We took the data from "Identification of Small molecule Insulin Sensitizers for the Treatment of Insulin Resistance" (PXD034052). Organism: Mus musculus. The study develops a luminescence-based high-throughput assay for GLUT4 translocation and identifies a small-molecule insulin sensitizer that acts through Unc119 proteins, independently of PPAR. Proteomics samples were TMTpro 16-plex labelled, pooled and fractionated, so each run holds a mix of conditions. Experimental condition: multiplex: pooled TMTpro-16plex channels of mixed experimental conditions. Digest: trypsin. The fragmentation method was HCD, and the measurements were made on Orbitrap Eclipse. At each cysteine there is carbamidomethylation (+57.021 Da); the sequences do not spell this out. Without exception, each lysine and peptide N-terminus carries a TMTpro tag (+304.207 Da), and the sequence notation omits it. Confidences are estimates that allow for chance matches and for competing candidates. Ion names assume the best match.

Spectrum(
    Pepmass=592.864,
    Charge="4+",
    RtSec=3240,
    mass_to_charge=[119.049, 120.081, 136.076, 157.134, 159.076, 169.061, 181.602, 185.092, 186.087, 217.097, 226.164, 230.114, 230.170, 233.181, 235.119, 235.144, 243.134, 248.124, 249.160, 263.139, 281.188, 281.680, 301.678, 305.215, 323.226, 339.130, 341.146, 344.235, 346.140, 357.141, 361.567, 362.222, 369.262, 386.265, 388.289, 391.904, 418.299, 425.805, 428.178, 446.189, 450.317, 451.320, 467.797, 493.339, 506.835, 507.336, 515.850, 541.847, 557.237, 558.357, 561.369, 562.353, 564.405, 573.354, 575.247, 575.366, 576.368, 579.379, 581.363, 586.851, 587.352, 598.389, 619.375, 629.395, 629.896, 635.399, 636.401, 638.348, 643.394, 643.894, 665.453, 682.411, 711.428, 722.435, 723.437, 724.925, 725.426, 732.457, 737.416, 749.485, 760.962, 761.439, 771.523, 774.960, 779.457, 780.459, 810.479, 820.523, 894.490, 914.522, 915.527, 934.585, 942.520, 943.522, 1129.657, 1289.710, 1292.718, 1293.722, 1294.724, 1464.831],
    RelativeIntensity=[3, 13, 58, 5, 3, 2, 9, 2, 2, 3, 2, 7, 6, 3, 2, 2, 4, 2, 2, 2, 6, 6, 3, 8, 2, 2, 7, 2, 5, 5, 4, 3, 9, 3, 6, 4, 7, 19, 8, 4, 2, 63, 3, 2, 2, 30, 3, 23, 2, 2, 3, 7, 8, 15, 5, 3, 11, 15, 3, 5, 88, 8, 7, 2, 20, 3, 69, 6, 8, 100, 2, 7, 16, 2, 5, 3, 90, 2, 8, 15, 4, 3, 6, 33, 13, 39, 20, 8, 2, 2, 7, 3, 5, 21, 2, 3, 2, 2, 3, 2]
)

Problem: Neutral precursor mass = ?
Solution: 2367.427 Da, where the mass equals 4 times (m/z − 1.00728).

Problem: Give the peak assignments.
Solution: 643.894 [b5(2+)], 725.426 [b6(2+)], 587.352 [b4(2+)], 636.401 [y3], 451.320 [y1], 136.076 [imm. Y], 774.960 [b7(2+)], 507.336 [b3(2+)], 810.479 [b8(2+)], 425.805 [b2(2+)], 579.379 [y2], 749.485 [y4], 369.262 [b1(2+)], 820.523 [y5], 305.215 [whole tag], 619.375 [y3-NH3], 562.353 [y2-NH3], 281.680 [y2-NH3(2+)], 561.369 [y2-H2O], 186.087 [int GQ], 235.144 [int YV-CO], 263.139 [int YV], 732.457 [y4-NH3], 226.164 [y1(2+)]

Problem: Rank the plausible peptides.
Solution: KLYCIYVAIGQK
Match probability: 99%

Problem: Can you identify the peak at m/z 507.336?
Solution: m/z 507.336 corresponds to b3(2+), i.e. the first 3 residues (KLY), charge 2+.

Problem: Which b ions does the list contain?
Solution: b1, b2, b3, b4, b5, b6, b7 and b8.